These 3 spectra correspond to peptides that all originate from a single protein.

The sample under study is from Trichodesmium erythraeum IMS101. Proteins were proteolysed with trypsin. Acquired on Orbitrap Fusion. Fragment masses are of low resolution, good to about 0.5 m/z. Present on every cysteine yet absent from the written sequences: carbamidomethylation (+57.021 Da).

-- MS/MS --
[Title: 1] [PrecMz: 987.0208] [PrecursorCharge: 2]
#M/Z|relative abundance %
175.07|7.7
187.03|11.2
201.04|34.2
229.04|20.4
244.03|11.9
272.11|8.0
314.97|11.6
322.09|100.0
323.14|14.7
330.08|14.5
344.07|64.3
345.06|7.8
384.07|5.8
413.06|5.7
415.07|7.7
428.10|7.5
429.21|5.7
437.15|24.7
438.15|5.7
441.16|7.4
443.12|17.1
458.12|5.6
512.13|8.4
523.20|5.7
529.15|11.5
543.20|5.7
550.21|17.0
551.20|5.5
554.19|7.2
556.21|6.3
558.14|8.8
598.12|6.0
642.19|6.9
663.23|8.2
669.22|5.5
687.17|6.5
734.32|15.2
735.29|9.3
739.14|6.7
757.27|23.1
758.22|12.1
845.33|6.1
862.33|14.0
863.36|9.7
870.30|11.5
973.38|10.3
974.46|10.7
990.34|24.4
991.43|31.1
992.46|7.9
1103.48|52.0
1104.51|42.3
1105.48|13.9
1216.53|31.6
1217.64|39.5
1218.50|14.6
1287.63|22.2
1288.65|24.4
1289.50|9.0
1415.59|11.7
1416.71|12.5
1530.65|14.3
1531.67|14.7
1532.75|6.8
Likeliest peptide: DIDVDQAIIQQAIIDFR
Confidence: secure, 99%
Fragment ions: 322.09 y2, 344.07 b3, 1103.48 y9, 1104.51 y9 13C, 201.04 a2, 1216.53 y10, 437.15 y3, 990.34 y8, 757.27 b7, 1287.63 y11, 229.04 b2, 443.12 b4, 550.21 y4, 734.32 y6, 1531.67 y13 13C, 1530.65 y13, 862.33 y7, 1416.71 y12 13C, 758.22 b7 13C, 1415.59 y12, 870.30 b8, 973.38 y8-NH3, 863.36 y7 13C, 735.29 y6 13C, 558.14 b5, 663.23 y5, 175.07 y1, 415.07 a4, 739.14 b7-H2O, 845.33 y7-NH3, 543.20 y9-H2O(2+), 438.15 y3 13C, 551.20 y4 13C, 669.22 b6-NH3

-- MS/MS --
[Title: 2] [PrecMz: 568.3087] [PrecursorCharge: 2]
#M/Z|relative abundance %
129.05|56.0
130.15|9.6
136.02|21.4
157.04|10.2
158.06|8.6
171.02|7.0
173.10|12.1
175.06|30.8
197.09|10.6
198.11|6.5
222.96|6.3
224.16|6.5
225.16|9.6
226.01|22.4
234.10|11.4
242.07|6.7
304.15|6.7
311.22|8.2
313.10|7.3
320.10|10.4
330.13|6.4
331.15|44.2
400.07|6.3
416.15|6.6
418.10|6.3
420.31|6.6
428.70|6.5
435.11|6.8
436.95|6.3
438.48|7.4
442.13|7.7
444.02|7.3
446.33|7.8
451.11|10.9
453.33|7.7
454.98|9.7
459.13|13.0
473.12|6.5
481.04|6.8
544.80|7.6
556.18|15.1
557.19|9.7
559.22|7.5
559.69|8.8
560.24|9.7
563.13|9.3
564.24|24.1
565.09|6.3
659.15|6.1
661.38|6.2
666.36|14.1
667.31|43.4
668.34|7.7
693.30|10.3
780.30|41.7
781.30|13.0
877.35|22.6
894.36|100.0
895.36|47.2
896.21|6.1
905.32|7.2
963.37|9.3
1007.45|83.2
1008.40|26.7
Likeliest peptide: KLNSELFER
Confidence: secure, 99%
Fragment ions: 894.36 y7, 1007.45 y8, 895.36 y7 13C, 667.31 b6-H2O, 780.30 y6, 175.06 y1, 1008.40 y8 13C, 564.24 y4, 877.35 y7-NH3, 781.30 y6 13C, 451.11 y3, 693.30 y5, 157.04 y1-H2O, 560.24 precursor-NH3(2+), 225.16 b2-NH3, 559.22 precursor-H2O(2+), 242.07 b2, 304.15 y2, 224.16 b2-H2O, 565.09 y4 13C

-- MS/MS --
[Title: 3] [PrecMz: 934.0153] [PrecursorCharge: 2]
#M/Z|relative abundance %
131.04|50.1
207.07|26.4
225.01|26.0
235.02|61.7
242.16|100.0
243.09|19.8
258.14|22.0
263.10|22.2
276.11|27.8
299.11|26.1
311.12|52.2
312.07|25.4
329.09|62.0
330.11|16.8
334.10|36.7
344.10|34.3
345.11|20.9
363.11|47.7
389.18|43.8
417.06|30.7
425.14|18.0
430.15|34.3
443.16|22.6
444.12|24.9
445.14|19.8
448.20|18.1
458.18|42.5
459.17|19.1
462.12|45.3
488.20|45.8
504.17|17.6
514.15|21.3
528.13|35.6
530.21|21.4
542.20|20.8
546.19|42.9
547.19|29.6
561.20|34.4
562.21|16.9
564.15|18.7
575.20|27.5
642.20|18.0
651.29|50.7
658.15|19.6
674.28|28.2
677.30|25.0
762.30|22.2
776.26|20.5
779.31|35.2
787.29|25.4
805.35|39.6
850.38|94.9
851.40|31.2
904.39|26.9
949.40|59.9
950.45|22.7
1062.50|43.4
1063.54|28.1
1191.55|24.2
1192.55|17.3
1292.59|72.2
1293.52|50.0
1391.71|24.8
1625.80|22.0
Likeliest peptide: LQSFVTEIVAQYVIEK
Confidence: secure, 99%
Fragment ions: 242.16 b2, 850.38 y7, 1292.59 y11, 329.09 b3, 949.40 y8, 311.12 b3-H2O, 651.29 y5, 1293.52 y11 13C, 488.20 y4, 389.18 y3, 1062.50 y9, 458.18 b4-H2O, 805.35 b7, 779.31 y6, 851.40 y7 13C, 1063.54 y9 13C, 276.11 y2, 575.20 b5, 225.01 b2-NH3, 787.29 b7-H2O, 1391.71 y12, 1191.55 y10, 950.45 y8 13C, 762.30 y6-NH3, 258.14 y2-H2O, 1625.80 y14, 658.15 b6-H2O, 448.20 a4, 1192.55 y10 13C

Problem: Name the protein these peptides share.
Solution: peptidylprolyl isomerase (Tery_3559, Q10YN0).

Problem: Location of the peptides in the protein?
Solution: LQSFVTEIVAQYVIEK (29-44), DIDVDQAIIQQAIIDFR (51-67), KLNSELFER (229-237).

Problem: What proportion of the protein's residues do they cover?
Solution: They account for 42 of the protein's 254 residues (17%).